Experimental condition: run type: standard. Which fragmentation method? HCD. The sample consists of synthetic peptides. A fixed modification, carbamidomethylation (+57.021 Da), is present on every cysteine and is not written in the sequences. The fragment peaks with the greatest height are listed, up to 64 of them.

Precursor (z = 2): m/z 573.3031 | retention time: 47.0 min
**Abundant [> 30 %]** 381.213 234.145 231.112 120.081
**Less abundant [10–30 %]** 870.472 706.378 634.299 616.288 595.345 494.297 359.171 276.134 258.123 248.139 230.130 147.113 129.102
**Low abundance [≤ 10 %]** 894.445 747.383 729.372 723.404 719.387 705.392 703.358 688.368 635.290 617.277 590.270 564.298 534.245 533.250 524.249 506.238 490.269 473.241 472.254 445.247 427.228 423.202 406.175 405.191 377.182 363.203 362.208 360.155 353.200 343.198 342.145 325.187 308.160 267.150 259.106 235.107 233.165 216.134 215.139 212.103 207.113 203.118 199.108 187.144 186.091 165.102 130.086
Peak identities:
m/z 120.081: F immonium
m/z 129.102: y1-H2O
m/z 130.086: y1-NH3
m/z 147.113: y1
m/z 187.144: int TI-CO
m/z 207.113: int FS-CO
m/z 215.139: int TI
m/z 216.134: y2-H2O
m/z 234.145: y2
m/z 235.107: int FS
m/z 248.139: a2
m/z 258.123: b2-H2O
m/z 259.106: b2-NH3
m/z 276.134: b2
m/z 325.187: int QTI-H2O
m/z 343.198: int QTI
m/z 353.200: y6-H2O++
m/z 359.171: int FQT-H2O
m/z 362.208: y6++
m/z 363.203: y3-H2O
m/z 377.182: int FQT
m/z 381.213: y3
m/z 405.191: b3-H2O
m/z 406.175: b3-NH3
m/z 423.202: b3
m/z 427.228: y7-NH3++
m/z 490.269: int FQTI
m/z 494.297: y4
m/z 524.249: int FFQT
m/z 533.250: b4-H2O
m/z 564.298: parent-H2O++
m/z 595.345: y5
m/z 634.299: b5-H2O
m/z 705.392: y6-H2O
m/z 706.378: y6-NH3
m/z 723.404: y6
m/z 747.383: b6-H2O
m/z 870.472: y7
m/z 894.445: b7-H2O
Candidate sequences:
#1 QFFQTIFSK | 0.99
Explained intensity: 75%
Backbone bonds with an ion: 7 of 8
Observed mass: 1144.592 Da
Order not fixed by the main ion series: Q1-F2